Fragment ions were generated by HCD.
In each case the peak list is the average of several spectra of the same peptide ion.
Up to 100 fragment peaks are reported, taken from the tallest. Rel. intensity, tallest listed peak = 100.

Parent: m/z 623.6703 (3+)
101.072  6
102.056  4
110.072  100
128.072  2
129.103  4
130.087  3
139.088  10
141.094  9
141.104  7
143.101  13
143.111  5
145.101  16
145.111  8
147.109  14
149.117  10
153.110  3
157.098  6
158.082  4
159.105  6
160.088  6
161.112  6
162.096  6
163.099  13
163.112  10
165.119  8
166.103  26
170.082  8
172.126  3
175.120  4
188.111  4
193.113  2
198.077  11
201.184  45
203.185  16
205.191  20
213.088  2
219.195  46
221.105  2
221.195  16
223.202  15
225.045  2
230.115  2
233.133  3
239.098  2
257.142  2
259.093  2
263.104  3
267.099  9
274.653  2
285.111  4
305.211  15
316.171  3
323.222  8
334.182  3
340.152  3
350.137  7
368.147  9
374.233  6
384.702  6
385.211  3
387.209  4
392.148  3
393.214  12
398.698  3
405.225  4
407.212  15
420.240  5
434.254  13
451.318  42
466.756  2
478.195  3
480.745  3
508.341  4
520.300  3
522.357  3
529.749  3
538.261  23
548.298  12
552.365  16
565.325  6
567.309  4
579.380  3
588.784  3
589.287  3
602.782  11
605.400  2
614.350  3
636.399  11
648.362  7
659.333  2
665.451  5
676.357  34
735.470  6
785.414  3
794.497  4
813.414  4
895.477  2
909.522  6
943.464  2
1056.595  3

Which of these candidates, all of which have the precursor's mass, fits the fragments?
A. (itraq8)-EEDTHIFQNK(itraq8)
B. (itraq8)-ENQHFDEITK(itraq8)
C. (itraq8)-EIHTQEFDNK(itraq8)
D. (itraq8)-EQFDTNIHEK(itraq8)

The answer is B, (itraq8)-ENQHFDEITK(itraq8). Matched b and y ion counts: 3 for A, 15 for B, 3 for C and 2 for D.

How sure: secure
Explained peaks: 110.072 -> immonium H; 451.318 -> y1; 676.357 -> b3; 538.261 -> b6(2+); 552.365 -> y2; 407.212 -> b4(2+); 305.211 -> intact tag; 434.254 -> b1; 548.298 -> b2; 602.782 -> b7(2+); 648.362 -> a3; 909.522 -> y5; 101.072 -> immonium Q; 665.451 -> y3; 813.414 -> b4; 794.497 -> y4; 102.056 -> immonium E; 1056.595 -> y6; 529.749 -> b6-NH3(2+); 398.698 -> b4-NH3(2+); 480.745 -> b5(2+); 520.300 -> a2; 392.148 -> int(FDE); 785.414 -> a4; 943.464 -> b5-NH3; 659.333 -> b8(2+)